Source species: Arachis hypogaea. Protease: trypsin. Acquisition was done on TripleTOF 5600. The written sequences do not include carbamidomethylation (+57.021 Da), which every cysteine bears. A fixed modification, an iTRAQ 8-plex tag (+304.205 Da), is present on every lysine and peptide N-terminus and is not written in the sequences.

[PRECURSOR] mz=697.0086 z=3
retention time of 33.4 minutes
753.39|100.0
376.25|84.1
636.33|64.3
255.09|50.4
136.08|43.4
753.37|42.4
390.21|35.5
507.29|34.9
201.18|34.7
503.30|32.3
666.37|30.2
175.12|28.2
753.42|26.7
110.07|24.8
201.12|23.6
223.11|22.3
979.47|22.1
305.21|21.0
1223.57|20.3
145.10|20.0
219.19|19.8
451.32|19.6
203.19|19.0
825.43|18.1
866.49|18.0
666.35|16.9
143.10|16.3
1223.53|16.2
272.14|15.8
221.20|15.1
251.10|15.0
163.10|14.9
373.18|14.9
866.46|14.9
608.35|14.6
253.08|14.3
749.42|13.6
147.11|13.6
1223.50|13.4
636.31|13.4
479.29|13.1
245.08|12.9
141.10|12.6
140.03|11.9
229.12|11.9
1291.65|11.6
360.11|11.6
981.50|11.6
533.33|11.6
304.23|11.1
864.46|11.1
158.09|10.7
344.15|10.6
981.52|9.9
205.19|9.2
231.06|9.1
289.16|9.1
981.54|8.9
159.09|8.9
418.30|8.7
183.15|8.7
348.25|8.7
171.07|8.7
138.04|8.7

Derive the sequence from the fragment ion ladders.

Precursor: m/z 697.0086; charge: 3+; neutral mass: 2088.004 Da.

Starting from water plus a proton (19.018), the y series reads from the C-terminus:
y1 175.12: +156.10 = R
y2 289.16: +114.04 = N
y3 390.21: +101.05 = T
y4 503.30: +113.09 = L/I
y5 666.37: +163.07 = Y
y6 753.39: +87.02 = S
y7 866.49: +113.10 = L/I
y8 981.50: +115.01 = D
Delta mass, final y ion to intact peptide (MH+): 1107.51 = a gap, left open

For the b series, read from the N-terminus and start from a proton (1.007):
b1 376.25: +375.24 = A with the terminal +304.21
b2 507.29: +131.04 = M
b3 636.33: +129.04 = E
b4 749.42: +113.09 = L/I
b6 979.47: +230.05 = maybe D + D
b8 1223.53: +244.06 = possibly D + E

Between the cleavages of b 979.47 and y 981.50, by the precursor mass: 129.05 = E

From these steps alone: AMEL[230.05]EDLSYLTNR. L stands for leucine or isoleucine, which have the same mass.

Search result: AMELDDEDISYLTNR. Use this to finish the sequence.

230.05 = DD (calculated 230.054)
Its calculated mass is 2087.999 Da, and the precursor gives 2088.004.

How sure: 0.99
Ion assignments:
- y1, 175.12
- y2, 289.16
- y3, 390.21
- y4, 503.30
- y5, 666.37
- y6, 753.39
- y7, 866.49
- y8, 981.50
- b1, 376.25
- b2, 507.29
- b3, 636.33
- b4, 749.42
- b6, 979.47
- b8, 1223.53
- y1-NH3, 158.09
- y2-NH3, 272.14
- y3-NH3, 373.18
- a1, 348.25
- a2, 479.29
- a3, 608.35
- int IS, 201.12
- int SY-CO, 223.11
- int LD, 229.12
- int DD, 231.06
- int DE, 245.08
- int SY, 251.10
- int LDD, 344.15
- int DDE, 360.11
- immonium Y, 136.08